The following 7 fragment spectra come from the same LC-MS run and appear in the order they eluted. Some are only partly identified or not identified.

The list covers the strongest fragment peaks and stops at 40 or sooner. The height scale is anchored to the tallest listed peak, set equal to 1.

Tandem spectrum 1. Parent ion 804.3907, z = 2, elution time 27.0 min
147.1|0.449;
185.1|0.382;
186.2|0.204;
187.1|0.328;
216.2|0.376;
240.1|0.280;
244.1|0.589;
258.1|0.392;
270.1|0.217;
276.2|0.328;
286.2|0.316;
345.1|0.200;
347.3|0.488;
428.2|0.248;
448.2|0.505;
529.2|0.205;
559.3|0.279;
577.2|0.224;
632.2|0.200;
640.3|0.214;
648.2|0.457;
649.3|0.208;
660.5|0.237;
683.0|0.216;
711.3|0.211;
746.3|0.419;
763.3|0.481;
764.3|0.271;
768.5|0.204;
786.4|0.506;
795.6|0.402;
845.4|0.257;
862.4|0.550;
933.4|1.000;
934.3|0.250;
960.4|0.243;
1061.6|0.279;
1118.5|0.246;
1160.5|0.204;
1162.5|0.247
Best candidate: [+57.0215]-GETTTKAVDAETAEK
Match probability: 35%
Also possible: GE[+57.0215]TTTKAVDAETAEK 35%
Too few site-determining ions to place the modification firmly.
Explained peaks (best match): {"147.1": "y1", "276.2": "y2", "347.3": "y3", "448.2": "y4", "577.2": "y5", "648.2": "y6", "763.3": "y7", "862.4": "y8", "933.4": "y9", "1061.6": "y10", "1162.5": "y11", "632.2": "y12++", "683.0": "y13++", "244.1": "b2", "345.1": "b3", "746.3": "b7", "845.4": "b8", "960.4": "b9", "1160.5": "b11", "559.3": "y5-H2O", "428.2": "b4-H2O", "529.2": "b5-H2O", "216.2": "a2", "795.6": "precursor-H2O++", "649.3": "y6 M+1", "764.3": "y7 M+1", "934.3": "y9 M+1"}

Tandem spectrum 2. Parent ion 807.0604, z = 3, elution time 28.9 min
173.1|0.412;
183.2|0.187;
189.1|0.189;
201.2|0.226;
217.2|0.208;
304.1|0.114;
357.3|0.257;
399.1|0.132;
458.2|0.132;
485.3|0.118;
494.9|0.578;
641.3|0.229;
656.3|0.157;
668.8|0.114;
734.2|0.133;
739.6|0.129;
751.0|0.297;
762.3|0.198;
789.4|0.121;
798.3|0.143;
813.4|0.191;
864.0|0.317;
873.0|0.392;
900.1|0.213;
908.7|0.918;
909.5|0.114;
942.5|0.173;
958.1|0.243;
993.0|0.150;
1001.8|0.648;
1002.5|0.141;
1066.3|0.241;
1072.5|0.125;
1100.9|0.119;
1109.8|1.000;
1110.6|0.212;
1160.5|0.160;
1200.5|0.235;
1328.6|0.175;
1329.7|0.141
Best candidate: VTSESVAEDGDKEEEGDRKPIK picked at isotope +1
Match probability: 99%
Mods: none
Formula: C99H164N28O42
Calculated monoisotopic mass: 2417.1558 Da
Bonds covered: 15 of 21
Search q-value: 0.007
Explained peaks: {"357.3": "y3", "485.3": "y4", "641.3": "y5", "813.4": "y7", "942.5": "y8", "1200.5": "y10", "1328.6": "y11", "751.0": "y13++", "873.0": "y15++", "908.7": "y16++", "958.1": "y17++", "1001.8": "y18++", "1066.3": "y19++", "1109.8": "y20++", "1160.5": "y21++", "864.0": "y15-H2O++", "399.1": "b4-H2O", "173.1": "a2", "1100.9": "y20-NH3++ or y20-H2O++", "1329.7": "y11 M+1"}

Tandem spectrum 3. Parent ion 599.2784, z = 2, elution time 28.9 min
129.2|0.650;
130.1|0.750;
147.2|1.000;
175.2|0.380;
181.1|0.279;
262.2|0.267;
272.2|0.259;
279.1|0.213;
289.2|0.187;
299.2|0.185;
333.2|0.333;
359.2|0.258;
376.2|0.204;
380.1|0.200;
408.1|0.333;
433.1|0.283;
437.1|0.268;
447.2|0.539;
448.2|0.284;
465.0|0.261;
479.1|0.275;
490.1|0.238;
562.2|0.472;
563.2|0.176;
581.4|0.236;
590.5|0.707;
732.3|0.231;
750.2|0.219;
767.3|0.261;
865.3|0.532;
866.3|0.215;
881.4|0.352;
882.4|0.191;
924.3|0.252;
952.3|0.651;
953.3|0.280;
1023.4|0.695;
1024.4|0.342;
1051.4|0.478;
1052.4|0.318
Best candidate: QTRYSNN[+0.9840]ADK
Match probability: 70%
Also possible: QTRYSN[+0.9840]NADK 25%
Too few site-determining ions to place the modification firmly.
Explained peaks (best match): {"147.2": "y1", "262.2": "y2", "333.2": "y3", "448.2": "y4", "562.2": "y5", "750.2": "b6", "865.3": "b7", "1051.4": "b9", "129.2": "y1-H2O", "130.1": "y1-NH3", "590.5": "precursor-H2O++", "563.2": "y5 M+1", "866.3": "b7 M+1", "1052.4": "b9 M+1"}

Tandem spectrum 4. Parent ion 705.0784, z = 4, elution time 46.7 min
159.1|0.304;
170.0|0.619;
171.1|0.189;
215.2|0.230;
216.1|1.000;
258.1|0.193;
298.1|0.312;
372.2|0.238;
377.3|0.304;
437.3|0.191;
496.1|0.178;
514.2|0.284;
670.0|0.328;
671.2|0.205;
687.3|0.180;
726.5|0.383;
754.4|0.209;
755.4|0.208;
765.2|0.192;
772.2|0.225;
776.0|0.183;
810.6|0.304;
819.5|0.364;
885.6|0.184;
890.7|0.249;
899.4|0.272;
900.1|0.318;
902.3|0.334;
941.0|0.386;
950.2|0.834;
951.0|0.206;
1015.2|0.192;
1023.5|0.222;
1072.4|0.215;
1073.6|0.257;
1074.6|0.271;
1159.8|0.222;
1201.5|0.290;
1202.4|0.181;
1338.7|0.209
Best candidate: [+57.0215]-WQQGNTFTC[+57.0215]SVLHEGLHNHHTEK
Match probability: 50%
Explained peaks: {"377.3": "y3", "514.2": "y4", "765.2": "y6", "902.3": "y7", "1072.4": "y9", "1201.5": "y10", "1338.7": "y11", "670.0": "y11++", "726.5": "y12++", "776.0": "y13++", "819.5": "y14++", "899.4": "y15++", "950.2": "y16++", "1023.5": "y17++", "754.4": "y19+++", "1159.8": "y20++", "372.2": "b2", "772.2": "b6", "258.1": "y2-H2O", "496.1": "y4-H2O", "941.0": "y16-H2O++", "216.1": "a1", "159.1": "W immonium", "1202.4": "y10 M+1"}

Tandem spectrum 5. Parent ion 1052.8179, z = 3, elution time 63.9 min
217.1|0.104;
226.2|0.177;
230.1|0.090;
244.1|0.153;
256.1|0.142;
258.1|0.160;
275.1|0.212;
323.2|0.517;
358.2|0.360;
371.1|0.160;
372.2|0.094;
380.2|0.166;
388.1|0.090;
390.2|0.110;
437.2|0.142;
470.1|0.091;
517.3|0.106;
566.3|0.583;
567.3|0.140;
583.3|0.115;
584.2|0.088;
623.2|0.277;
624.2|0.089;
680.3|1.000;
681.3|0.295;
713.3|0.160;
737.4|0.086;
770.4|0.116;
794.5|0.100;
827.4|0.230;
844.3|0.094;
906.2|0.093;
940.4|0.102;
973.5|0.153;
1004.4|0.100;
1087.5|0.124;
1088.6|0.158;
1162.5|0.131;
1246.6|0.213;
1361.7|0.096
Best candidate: NC[+57.0215]GGDC[+57.0215]KPC[+57.0215]IC[+57.0215]TGSEVSSVFIFPPKPKD
Match probability: 90%
Mods: carbamidomethylation on C2, carbamidomethylation on C6, carbamidomethylation on C9 and carbamidomethylation on C11
Formula: C134H210N36O44S4
Calculated monoisotopic mass: 3155.4184 Da
Bonds covered: 4 of 27
Explained peaks: {"1088.6": "y9", "1361.7": "y12", "275.1": "b2", "1162.5": "b10", "566.3": "y5-H2O", "258.1": "b2-NH3", "371.1": "b4-H2O", "244.1": "y2-H2O or y4++", "567.3": "y5-H2O M+1"}

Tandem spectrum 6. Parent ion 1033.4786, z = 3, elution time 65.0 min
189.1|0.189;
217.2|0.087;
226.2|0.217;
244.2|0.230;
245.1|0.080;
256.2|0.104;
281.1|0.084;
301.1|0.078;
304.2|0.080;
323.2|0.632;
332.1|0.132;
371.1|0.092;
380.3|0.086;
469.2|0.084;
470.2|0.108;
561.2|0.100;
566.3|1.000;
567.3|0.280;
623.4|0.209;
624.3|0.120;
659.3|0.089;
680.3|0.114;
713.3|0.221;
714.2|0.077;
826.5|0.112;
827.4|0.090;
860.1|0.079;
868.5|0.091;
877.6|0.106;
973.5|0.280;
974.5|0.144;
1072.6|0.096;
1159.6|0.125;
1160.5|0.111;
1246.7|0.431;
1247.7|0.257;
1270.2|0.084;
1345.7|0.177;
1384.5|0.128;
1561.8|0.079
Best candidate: [+57.0215]-NC[+57.0215]GGDC[+57.0215]KPC[+57.0215]IC[+57.0215]TGSEVSSVFIFPPKPK
Match probability: 65%
Also possible: NC[+57.0215]GGD[+57.0215]C[+57.0215]KPC[+57.0215]IC[+57.0215]TGSEVSSVFIFPPKPK 5%
Too few site-determining ions to place the modification firmly.
Explained peaks (best match): {"244.2": "y2", "469.2": "y4", "566.3": "y5", "713.3": "y6", "826.5": "y7", "973.5": "y8", "1072.6": "y9", "1159.6": "y10", "1246.7": "y11", "1345.7": "y12", "1561.8": "y14", "1384.5": "y25++", "332.1": "b2", "561.2": "b5", "281.1": "b5++", "877.6": "b15++", "371.1": "b3-H2O", "868.5": "b15-H2O++", "304.2": "a2", "226.2": "y2-H2O or y4-H2O++", "567.3": "y5 M+1", "714.2": "y6 M+1", "974.5": "y8 M+1", "1160.5": "y10 M+1", "1247.7": "y11 M+1"}

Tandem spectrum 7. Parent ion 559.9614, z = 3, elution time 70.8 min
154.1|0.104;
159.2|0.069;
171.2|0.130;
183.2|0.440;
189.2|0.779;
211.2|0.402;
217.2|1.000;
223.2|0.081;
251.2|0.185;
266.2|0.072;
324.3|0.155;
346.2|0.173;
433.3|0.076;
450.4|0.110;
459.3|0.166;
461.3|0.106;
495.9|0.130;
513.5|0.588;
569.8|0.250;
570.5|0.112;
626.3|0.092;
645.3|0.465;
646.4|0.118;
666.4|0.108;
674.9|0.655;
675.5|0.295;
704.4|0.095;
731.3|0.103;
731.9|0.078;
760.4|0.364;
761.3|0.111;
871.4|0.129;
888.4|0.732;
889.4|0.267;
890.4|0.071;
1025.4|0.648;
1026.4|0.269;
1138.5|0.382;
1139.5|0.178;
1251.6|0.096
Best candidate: SELPILHQDWLNGR
Match probability: 99%
Mods: none
Formula: C75H116N22O22
Calculated monoisotopic mass: 1676.8635 Da
Bonds covered: 10 of 13
Explained peaks: {"346.2": "y3", "459.3": "y4", "645.3": "y5", "760.4": "y6", "888.4": "y7", "1025.4": "y8", "513.5": "y8++", "1138.5": "y9", "569.8": "y9++", "1251.6": "y10", "626.3": "y10++", "674.9": "y11++", "450.4": "y11+++", "731.3": "y12++", "217.2": "b2", "871.4": "y7-NH3", "189.2": "a2", "159.2": "W immonium", "646.4": "y5 M+1", "761.3": "y6 M+1", "889.4": "y7 M+1", "1026.4": "y8 M+1", "1139.5": "y9 M+1"}

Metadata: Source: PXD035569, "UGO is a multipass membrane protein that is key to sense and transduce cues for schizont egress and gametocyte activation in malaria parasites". The sample was obtained from Plasmodium berghei ANKA. The sample: strain: ANKA; material: purified gametocytes; extract: co-immunoprecipitation, on-bead trypsin digest. The digestion used trypsin. MS/MS acquired on Orbitrap Fusion Lumos. The fragment scans are low resolution (about ±0.5 m/z).